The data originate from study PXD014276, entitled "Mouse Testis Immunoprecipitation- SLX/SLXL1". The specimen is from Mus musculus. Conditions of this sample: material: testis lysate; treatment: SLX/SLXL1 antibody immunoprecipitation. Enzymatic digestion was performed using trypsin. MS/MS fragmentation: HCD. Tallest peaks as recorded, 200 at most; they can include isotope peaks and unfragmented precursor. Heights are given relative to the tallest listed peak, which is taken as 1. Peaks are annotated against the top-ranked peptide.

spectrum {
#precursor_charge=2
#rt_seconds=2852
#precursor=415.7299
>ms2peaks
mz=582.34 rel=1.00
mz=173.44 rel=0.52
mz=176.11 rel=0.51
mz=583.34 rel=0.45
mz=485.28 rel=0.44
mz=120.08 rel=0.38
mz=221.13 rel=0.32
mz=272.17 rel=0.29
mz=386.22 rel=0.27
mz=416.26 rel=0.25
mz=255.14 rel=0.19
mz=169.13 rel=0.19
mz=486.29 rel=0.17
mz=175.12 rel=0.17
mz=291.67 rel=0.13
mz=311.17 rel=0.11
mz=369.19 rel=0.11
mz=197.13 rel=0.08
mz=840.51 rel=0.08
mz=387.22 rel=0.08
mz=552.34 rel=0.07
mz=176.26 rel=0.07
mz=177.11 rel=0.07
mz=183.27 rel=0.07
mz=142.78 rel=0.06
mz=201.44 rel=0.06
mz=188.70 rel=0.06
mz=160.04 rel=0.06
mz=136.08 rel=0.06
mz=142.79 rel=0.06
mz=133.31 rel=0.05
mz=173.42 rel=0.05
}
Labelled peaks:
y(1) +R 175.12
y(2) +P 272.17
y(3) +N 386.22
y(4) +V 485.28
y(5) +P 582.34
y(5)^2 291.67
y(2)-NH3 255.14
y(3)-NH3 369.19
a(2) 221.13
PV-CO internal 169.13
PV internal 197.13
PVN internal 311.17
immonium F 120.08
y(3) iso1 387.22
y(4) iso1 486.29
y(5) iso1 583.34
Peptide: FTPVNPR, 99%
Mods: none
Elemental formula: C38H59N11O10
Theoretical neutral mass: 829.4446 Da
Cleavages seen: 5 of 6
From protein: Spindle and centriole-associated protein 1 (Spice1, Q8C804)
Organism: Mus musculus
Residues whose order the peaks leave open: F1-T2